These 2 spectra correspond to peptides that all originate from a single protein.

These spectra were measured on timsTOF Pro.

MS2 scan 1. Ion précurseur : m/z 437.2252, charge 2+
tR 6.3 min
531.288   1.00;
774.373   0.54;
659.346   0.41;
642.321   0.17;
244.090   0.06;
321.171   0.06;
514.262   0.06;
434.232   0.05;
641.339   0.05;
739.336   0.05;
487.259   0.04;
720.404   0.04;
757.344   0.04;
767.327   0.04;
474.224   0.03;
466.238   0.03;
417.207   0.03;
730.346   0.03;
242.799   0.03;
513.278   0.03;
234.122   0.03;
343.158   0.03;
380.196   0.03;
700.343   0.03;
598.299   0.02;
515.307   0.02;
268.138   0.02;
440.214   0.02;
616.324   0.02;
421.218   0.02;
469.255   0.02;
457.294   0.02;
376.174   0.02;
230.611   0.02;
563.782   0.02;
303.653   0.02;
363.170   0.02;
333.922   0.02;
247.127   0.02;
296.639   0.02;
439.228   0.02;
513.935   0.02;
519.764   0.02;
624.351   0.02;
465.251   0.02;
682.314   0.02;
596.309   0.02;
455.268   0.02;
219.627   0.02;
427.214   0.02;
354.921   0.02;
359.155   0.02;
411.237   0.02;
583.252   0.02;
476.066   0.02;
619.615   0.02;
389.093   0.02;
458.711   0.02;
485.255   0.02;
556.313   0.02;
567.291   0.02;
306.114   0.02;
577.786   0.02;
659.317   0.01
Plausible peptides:
#1 VDQPRTTG: confident
Peaks accounted for:
y6-H2O++	321.171
b3	343.158
y4-NH3	417.207
y4	434.232
b4	440.214
y5-H2O	513.278
y5-NH3	514.262
y5	531.288
b5	596.309
y6-H2O	641.339
y6-NH3	642.321
y6	659.346
y7-NH3	757.344
y7	774.373

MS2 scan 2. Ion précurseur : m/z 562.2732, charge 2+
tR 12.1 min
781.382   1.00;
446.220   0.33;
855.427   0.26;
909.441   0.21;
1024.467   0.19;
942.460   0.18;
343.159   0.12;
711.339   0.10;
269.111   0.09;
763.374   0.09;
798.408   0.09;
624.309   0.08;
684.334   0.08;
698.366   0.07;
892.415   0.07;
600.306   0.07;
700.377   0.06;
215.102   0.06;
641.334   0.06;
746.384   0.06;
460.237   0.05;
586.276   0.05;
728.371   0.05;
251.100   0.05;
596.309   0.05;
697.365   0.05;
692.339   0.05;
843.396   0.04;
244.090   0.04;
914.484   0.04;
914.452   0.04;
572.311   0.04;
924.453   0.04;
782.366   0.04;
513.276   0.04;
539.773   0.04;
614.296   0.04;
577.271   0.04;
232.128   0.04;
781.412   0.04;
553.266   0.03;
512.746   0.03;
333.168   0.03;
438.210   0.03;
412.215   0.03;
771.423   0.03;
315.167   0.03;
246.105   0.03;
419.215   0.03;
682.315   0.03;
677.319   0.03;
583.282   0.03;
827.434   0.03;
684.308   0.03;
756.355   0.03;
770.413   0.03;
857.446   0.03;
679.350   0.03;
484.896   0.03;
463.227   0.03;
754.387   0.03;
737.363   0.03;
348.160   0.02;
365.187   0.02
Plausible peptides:
#1 VDQPRTTGSY: confident
Peaks accounted for:
b2	215.102
internal-TGS	246.105
y2-H2O	251.100
y2	269.111
a3	315.167
b3	343.159
b8-H2O++	419.215
y8-H2O++	446.220
b9-NH3++	463.227
y9++	512.746
internal-PRTTG	513.276
precursor-H2O++	553.266
b5	596.309
internal-PRTTGS	600.306
b6-H2O	679.350
y6	684.334
b6	697.365
y7-H2O	763.374
a7	770.413
y7	781.382
b7	798.408
a8	827.434
b8	855.427
y8-NH3	892.415
y8	909.441
b9-H2O	924.453
b9	942.460
y9	1024.467

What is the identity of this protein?
Oleosin (LOC101488878, A0A1S2Y8R4, Cicer arietinum).

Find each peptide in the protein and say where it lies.
VDQPRTTG (2-9), VDQPRTTGSY (2-11).

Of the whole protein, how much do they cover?
Coverage: 10 of 153 residues, 7%.